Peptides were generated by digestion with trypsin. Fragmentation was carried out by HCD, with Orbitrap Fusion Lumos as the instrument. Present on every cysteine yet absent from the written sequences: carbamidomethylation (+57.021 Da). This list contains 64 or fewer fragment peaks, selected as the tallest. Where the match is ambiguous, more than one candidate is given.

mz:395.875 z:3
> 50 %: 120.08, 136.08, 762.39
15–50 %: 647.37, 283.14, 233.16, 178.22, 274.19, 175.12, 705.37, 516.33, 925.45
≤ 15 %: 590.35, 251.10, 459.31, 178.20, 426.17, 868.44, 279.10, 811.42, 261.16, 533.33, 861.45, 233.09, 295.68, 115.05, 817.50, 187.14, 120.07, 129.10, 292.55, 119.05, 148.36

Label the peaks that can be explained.
175.12: y1 +R, 274.19: y2 +V, 516.33: y3 +K[GG], 647.37: y4 +M, 762.39: y5 +D, 925.45: y6 +Y, 261.16: b2 +IF, 233.16: a2, 251.10: int YD-CO, 279.10: int YD, 426.17: int FYD, 120.08: immonium F, 136.08: immonium Y

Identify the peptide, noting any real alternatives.
1. IFYDMK[GG]VR (prob. 0.99)

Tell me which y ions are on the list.
y1, y2, y3, y4, y5 and y6.